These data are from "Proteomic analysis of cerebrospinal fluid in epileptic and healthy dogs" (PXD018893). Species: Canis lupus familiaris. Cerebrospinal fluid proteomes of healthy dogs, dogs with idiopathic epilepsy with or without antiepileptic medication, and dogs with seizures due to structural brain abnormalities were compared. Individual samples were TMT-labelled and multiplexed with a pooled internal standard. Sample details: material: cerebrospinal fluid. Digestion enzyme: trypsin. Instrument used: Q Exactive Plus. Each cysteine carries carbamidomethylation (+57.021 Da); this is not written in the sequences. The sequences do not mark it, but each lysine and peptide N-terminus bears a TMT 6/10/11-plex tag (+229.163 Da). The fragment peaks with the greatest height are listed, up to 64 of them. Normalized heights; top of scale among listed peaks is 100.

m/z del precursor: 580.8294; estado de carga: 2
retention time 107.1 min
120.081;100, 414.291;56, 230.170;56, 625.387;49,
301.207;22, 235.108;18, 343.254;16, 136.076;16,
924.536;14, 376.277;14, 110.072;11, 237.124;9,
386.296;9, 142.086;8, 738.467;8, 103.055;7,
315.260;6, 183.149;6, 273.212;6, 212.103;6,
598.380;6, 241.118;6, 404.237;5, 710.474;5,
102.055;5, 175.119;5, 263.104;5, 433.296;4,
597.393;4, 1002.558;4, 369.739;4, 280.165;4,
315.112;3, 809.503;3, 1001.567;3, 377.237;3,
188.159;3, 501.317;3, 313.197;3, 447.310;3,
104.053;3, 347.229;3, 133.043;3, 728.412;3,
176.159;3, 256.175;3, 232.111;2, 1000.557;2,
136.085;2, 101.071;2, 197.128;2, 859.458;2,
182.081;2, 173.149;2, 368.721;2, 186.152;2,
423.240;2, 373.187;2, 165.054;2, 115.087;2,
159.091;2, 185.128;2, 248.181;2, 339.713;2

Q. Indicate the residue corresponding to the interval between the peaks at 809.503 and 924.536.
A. Gap 115.033: aspartate (D), residue mass 115.027.

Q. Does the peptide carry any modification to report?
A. No, none to report.

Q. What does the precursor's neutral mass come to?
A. The calculation (m/z − 1.00728) × 2 returns 1159.644 Da.

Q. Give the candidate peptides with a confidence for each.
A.
#1 IAPNLADFA (confident)

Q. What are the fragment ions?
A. imm. F at 120.081, internal LA at 185.128, internal PN at 212.103, whole tag at 230.170, internal DF-CO at 235.108, y2 at 237.124, internal DF at 263.104, a1 at 315.260, b1 at 343.254, a2 at 386.296, b2 at 414.291, a4 at 597.393, b4 at 625.387, a5 at 710.474, b5 at 738.467, b6 at 809.503, b7 at 924.536

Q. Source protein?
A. Serpin family A member 1 (SERPINA1, A0A8P0SPL0), residues 51 to 59; the same sequence is also encoded elsewhere (other genes: 2).

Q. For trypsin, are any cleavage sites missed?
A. No.

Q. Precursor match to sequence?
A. Calculated m/z 580.8293 implies an error of +0.2 ppm.

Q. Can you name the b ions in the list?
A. b1, b2, b4, b5, b6 and b7.